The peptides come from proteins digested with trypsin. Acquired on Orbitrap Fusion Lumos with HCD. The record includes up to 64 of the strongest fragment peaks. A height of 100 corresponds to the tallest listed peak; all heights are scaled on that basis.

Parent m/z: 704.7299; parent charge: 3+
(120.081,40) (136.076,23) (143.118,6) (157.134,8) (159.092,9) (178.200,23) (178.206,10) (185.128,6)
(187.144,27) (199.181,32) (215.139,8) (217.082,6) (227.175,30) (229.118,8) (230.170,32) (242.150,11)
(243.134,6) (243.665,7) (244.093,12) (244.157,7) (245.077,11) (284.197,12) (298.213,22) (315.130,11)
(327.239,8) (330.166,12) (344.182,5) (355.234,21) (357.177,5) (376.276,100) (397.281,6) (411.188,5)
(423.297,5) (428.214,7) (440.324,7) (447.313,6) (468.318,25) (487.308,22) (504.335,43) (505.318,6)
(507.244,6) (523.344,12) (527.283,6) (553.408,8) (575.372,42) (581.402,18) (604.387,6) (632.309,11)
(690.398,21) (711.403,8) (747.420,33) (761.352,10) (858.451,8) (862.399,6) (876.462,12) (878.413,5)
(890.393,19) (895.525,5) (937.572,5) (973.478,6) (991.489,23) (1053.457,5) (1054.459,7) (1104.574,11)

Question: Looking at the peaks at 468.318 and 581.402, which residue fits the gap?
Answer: The gap amounts to 113.084; the matching residue is leucine or isoleucine (L/I) at residue mass 113.084.

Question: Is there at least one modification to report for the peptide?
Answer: Yes, the peptide bears a TMT 6/10/11-plex tag on K18.

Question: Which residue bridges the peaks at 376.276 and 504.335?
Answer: The residue mass of glutamine (Q) is 128.059, which matches the gap of 128.059.

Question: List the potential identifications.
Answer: ILAIGLINEALDEGDAQK[+229.1629] [very high, 99%]

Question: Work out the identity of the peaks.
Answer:
157.134	int. LA-CO
185.128	int. LA
199.181	a2
217.082	int. DE-CO
227.175	b2
229.118	int. LD
230.170	cleaved tag
242.150	int. AIG
244.093	int. NE
244.157	y2-NH3^2+
245.077	int. DE
284.197	int. IGL
298.213	b3
315.130	int. NEA
355.234	int. LAIG
357.177	int. INE
376.276	y1
397.281	int. IGLI
428.214	int. INEA
440.324	a5
468.318	b5
487.308	y2-NH3
504.335	y2
553.408	a6
575.372	y3
581.402	b6
690.398	y4
747.420	y5
858.451	y6-H2O
876.462	y6
937.572	b9
973.478	y7-H2O
991.489	y7
1104.574	y8

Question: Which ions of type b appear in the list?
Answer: b2, b3, b5, b6 and b9.

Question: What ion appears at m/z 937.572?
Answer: For m/z 937.572, the assignment is b9: the first 9 residues (ILAIGLINE), charge 1+.

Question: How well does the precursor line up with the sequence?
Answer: The m/z calculates to 704.7298, so the error is +0.1 ppm.